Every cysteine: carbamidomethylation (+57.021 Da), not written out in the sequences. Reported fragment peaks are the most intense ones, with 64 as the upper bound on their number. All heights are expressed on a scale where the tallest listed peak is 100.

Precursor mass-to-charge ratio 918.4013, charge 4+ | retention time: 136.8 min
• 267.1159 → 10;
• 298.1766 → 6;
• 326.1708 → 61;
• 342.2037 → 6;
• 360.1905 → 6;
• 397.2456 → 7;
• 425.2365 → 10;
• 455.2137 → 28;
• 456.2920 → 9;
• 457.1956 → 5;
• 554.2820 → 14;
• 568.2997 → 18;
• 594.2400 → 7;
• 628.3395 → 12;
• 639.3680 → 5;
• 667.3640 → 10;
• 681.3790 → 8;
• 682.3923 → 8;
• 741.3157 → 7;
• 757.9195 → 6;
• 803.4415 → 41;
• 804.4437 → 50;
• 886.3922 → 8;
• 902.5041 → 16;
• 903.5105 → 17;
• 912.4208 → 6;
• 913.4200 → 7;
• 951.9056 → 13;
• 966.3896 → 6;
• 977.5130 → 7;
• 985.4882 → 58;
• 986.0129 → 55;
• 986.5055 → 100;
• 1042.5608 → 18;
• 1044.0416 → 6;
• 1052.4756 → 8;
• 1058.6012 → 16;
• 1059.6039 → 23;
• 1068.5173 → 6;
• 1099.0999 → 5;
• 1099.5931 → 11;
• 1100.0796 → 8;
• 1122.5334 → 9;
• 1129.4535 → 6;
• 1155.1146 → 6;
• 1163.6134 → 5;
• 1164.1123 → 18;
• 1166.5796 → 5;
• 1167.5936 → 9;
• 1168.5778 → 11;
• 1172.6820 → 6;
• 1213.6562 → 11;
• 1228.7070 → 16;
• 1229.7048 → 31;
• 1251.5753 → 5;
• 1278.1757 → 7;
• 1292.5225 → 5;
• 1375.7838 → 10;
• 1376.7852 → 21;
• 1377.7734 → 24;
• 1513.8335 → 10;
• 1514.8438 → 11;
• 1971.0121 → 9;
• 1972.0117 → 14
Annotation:
m/z 628.3395: y_6
m/z 985.4882: y_9
m/z 1122.5334: y_10
m/z 1251.5753: y_11
m/z 886.3922: y_15^2
m/z 951.9056: y_16^2
m/z 966.3896: b_8
m/z 1129.4535: b_9
m/z 1292.5225: b_10
m/z 267.1159: a_2
Peptide call: MYAEQEDVYYYLTVMNENYEHPEMPAGVER
Assignment confidence: 0.90
Lower-ranked matches: -
Mods: none | Chemical formula: C162H232N38O54S3 | Calculated mass: 3669.5738 Da | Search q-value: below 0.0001 | Taxon: Cupriavidus metallidurans
Apparently also in the isolation window: VPEVEILPACQHFGLGVVPYSPIAR (3+), giving b_3 326.1708, y_4 456.2920, b_5 554.2820, b_6 667.3640, y_7 803.4415, y_10 1058.6012, y_12 1228.7070, y_13 1375.7838

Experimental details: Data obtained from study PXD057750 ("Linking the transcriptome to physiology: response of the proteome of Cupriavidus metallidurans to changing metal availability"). Biological source: Cupriavidus metallidurans CH34. Conditions of this sample: medium: Tris-buffered mineral salt medium with sodium gluconate. The sample was digested using trypsin. The fragmentation method was HCD, and the measurements were made on Orbitrap Exploris 480.